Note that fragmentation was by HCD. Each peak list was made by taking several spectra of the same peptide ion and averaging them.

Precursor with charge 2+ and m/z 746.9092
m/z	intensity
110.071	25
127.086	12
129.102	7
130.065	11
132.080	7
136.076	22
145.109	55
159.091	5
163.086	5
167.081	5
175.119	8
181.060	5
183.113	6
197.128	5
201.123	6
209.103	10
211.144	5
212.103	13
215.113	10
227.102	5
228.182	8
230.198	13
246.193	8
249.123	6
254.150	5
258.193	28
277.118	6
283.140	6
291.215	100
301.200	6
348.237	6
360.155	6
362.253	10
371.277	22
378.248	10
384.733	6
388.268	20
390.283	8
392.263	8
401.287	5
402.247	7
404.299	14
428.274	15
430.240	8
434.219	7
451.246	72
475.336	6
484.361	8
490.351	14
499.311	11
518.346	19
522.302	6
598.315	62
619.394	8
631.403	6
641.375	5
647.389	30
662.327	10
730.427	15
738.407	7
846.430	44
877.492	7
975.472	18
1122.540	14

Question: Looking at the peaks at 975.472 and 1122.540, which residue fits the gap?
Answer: The gap amounts to 147.068; the matching residue is phenylalanine (F) at residue mass 147.068.

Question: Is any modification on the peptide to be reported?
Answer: Yes, the peptide has an iTRAQ 4-plex tag on the N-terminus, carbamidomethylation on C8 and an iTRAQ 4-plex tag on K9.

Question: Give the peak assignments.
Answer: 291.215 is y1, 451.246 is y2, 598.315 is y3, 846.430 is y5, 975.472 is y6, 1122.540 is y7, 258.193 is b1, 371.277 is b2, 518.346 is b3, 647.389 is b4, 434.219 is y2-NH3, 730.427 is b5-H2O, 877.492 is b6-H2O, 230.198 is a1, 490.351 is a3, 619.394 is a4, 249.123 is TF internal, 277.118 is FE internal, 145.109 is tag ion

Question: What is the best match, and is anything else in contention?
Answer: [iTRAQ4plex]-LIFETFFC[Carbamidomethyl]K[iTRAQ4plex] (confidence 0.99)

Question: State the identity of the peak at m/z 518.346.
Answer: m/z 518.346 is assigned as b3, that is, the first 3 residues (LIF), charge 1+.

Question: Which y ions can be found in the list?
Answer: y1, y2, y3, y5, y6 and y7.